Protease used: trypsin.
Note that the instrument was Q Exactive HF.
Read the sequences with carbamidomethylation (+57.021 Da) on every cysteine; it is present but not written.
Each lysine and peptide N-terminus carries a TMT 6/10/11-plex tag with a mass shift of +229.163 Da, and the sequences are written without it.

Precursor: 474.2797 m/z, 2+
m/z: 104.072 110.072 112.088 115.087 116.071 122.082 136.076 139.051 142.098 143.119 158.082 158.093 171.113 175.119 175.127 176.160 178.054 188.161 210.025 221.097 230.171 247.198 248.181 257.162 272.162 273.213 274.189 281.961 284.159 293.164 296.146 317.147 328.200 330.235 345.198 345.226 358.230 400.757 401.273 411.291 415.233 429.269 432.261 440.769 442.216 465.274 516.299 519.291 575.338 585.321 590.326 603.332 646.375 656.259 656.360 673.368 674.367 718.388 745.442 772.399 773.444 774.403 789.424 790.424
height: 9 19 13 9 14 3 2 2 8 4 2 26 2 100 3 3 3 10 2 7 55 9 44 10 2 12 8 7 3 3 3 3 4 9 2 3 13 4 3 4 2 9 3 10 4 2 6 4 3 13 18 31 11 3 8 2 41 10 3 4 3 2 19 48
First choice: QASSAVR (confident, 99%)
Modifications: only the fixed ones | Molecular formula: C36[13C]4H71N12[15N]O13 | Monoisotopic mass: 946.5399 Da | Precursor mass error: +5.2 ppm | Matched intensity: 58% | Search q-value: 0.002 | Order not shown by the fragments: none
Annotation:
175.12  y1+
274.19  y2+
345.23  y3+
432.26  y4+
519.29  y5+
590.33  y6+
358.23  b1+
429.27  b2+
516.30  b3+
603.33  b4+
674.37  b5+
773.44  b6+
158.09  y1-NH3+
257.16  y2-NH3+
328.20  y3-NH3+
415.23  y4-NH3+
585.32  b4-H2O+
656.36  b5-H2O+
330.24  a1+
401.27  a2+
575.34  a4+
646.38  a5+
745.44  a6+
465.27  precursor-H2O++
143.12  int AV-CO
171.11  int AV
317.15  int ASSA
112.09  Imm-R-NH3
230.17  intact tag